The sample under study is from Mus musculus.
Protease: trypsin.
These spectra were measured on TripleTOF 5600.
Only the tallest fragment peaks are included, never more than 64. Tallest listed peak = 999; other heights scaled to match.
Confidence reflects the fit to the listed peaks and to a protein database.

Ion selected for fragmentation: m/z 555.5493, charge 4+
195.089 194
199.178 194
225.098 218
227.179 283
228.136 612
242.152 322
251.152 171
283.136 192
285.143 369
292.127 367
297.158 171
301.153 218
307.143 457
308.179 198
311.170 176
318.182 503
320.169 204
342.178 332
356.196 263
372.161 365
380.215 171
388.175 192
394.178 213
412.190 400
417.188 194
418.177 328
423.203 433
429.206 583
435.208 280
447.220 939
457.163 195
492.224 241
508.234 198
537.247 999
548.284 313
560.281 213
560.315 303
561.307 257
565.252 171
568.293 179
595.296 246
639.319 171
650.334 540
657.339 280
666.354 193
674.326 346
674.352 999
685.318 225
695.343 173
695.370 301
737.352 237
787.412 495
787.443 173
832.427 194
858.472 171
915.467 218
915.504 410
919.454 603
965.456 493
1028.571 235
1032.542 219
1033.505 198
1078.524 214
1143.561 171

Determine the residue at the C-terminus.
K, that is, lysine.

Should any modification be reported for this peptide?
No modifications to list.

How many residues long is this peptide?
The peptide is 21 residues long.

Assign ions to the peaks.
b2 195.089, int(LL) 227.179, int(NI) 228.136, int(IGA) 242.152, int(HL) 251.152, y3-NH3 301.153, b3 308.179, y3 318.182, int(NNL) 342.178, int(GAIN) 356.196, b8-H2O^2+ 417.188, b4 423.203, y4-H2O 429.206, y4 447.220, b5 537.247, y5 560.315, b6 650.334, y6-NH3 657.339, y6 674.352, b7 737.352, y7 787.443, y8 858.472, y9 915.504, b9 965.456, y10 1028.571, b10 1078.524

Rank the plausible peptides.
1. GHLDNISNNLLIGAINIENGK	very strong